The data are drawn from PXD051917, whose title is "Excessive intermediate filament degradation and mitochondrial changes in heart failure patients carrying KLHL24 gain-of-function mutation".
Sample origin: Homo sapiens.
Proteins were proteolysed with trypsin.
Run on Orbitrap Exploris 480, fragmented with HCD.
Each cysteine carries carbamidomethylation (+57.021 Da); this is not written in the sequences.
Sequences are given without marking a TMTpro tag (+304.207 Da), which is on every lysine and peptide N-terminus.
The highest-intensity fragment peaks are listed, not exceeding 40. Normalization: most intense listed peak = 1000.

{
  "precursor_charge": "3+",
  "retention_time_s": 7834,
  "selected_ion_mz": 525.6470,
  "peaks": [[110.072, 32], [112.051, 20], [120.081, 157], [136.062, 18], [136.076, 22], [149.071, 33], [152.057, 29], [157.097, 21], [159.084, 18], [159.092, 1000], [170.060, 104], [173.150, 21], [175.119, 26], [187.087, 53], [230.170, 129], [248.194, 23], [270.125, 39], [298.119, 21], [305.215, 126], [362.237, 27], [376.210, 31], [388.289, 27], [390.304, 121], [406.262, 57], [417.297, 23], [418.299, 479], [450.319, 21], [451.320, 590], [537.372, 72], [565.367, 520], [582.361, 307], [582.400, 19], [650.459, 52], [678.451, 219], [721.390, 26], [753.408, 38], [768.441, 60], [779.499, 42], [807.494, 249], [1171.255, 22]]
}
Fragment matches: 451.320 (y1) | 582.361 (y2) | 768.441 (y3) | 418.299 (b1) | 565.367 (b2) | 678.451 (b3) | 807.494 (b4) | 376.210 (y3-NH3^2+) | 390.304 (a1) | 537.372 (a2) | 650.459 (a3) | 779.499 (a4) | 120.081 (immonium F) | 159.092 (immonium W) | 305.215 (tag ion)
What it could be:
#1 IFIEWMK [98%]
PTMs: only the fixed ones; Theoretical neutral mass: 1573.9188 Da; Precursor error: +0.3 ppm; Cleavages seen: 6 of 6; Source protein: Acetyl-coenzyme A synthetase, cytoplasmic (ACSS2, Q9NR19); Residues: 91-97; Order not fixed by the main ion series: none